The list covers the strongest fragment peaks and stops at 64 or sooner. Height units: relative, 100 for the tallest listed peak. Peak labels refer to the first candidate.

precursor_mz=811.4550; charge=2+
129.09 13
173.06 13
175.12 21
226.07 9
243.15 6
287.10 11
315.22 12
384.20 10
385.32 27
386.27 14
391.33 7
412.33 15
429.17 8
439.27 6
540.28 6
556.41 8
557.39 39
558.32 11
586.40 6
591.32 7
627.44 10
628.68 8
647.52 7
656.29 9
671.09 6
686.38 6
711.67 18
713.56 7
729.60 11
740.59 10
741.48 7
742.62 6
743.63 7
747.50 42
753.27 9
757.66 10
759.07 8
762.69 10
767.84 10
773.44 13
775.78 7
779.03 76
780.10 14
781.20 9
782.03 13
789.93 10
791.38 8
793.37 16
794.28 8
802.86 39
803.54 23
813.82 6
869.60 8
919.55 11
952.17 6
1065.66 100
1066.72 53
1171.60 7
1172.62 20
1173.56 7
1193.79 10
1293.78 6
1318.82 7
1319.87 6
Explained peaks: 175.12 y1, 556.41 y5, 627.44 y6, 740.59 y7, 869.60 y8, 1065.66 y10, 1193.79 y11, 747.50 y14++, 315.22 b3, 429.17 b4, 557.39 b5, 412.33 b4-NH3, 540.28 b5-NH3, 287.10 a3, 802.86 prec-H2O++, 558.32 b5 13C
Peptide matches:
* KGENKPVEIAPNVAR (99%)
Molecular formula: C70H120N22O22 | Theoretical neutral mass: 1620.8948 Da | Error: +0.4 ppm | Cleavages seen: 9 of 14 | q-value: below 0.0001 | From protein: SWIRM domain-containing protein (TGME49_286920, S8FBF5) | Location: 158-172 | Observed mass: 1620.895 Da

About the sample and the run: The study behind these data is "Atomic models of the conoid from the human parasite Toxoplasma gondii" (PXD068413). This sample is of Toxoplasma gondii origin. Cryo-EM structures of the Toxoplasma gondii conoid complexes were determined and conoid proteins identified. Proteomics of isolated conoid preparations (gel-separated, pooled sections) supported protein identification; a single run is deposited. The digest was prepared with trypsin. Measurements were performed with Orbitrap Eclipse as the instrument. Fragment m/z values are accurate only to about 0.5.